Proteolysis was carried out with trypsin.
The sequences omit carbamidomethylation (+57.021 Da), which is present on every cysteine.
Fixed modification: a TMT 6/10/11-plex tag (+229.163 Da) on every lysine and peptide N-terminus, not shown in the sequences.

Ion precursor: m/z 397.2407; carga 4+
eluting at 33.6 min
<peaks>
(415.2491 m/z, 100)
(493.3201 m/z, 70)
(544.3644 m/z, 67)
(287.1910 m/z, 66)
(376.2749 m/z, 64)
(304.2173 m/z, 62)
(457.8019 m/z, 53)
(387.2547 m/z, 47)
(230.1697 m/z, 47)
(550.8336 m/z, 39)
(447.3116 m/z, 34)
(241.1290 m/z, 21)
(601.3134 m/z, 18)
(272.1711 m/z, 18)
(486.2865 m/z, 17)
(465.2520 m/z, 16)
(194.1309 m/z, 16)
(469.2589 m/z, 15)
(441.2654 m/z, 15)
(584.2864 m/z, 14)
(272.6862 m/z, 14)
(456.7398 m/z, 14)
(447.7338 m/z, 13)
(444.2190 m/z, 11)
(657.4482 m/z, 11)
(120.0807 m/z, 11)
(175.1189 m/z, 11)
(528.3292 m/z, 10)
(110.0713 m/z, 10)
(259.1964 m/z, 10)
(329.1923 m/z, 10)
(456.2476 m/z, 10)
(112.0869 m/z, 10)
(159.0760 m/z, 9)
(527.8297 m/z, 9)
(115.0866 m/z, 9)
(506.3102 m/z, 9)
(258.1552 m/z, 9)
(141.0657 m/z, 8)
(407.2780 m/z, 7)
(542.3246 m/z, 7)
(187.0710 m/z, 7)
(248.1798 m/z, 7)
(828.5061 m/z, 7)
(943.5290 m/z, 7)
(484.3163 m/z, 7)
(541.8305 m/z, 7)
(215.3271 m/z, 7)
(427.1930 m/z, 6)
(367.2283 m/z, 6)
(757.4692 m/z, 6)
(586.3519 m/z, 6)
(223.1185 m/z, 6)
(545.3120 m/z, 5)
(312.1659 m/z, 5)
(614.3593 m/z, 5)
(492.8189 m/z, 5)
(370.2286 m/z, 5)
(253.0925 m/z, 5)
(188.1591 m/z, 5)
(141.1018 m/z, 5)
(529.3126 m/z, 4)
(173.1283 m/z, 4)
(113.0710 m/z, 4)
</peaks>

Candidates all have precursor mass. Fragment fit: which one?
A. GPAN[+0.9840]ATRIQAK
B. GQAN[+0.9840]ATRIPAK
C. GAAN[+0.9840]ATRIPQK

B, peptide GQAN[+0.9840]ATRIPAK. A count of matched b and y ions gives 3 for A, 15 for B and 2 for C.

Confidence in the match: 99%
Annotation:
- 112.0869: imm. R-NH3
- 159.0760: internal AN[+0.9840]-CO
- 187.0710: internal AN[+0.9840]
- 230.1697: whole tag
- 258.1552: internal TR
- 259.1964: a1
- 272.6862: y3++
- 287.1910: b1
- 329.1923: internal ATR
- 376.2749: y1
- 387.2547: a2
- 407.2780: y5++
- 415.2491: b2
- 444.2190: internal N[+0.9840]ATR
- 447.3116: y2
- 456.2476: b7-H2O++
- 456.7398: b7-NH3++
- 457.8019: y6++
- 465.2520: b7++
- 469.2589: b3-NH3
- 484.3163: y7-H2O++
- 486.2865: b3
- 493.3201: y7++
- 541.8305: y8-H2O++
- 542.3246: y8-NH3++
- 544.3644: y3
- 550.8336: y8++
- 584.2864: b4-NH3
- 586.3519: y9++
- 601.3134: b4
- 657.4482: y4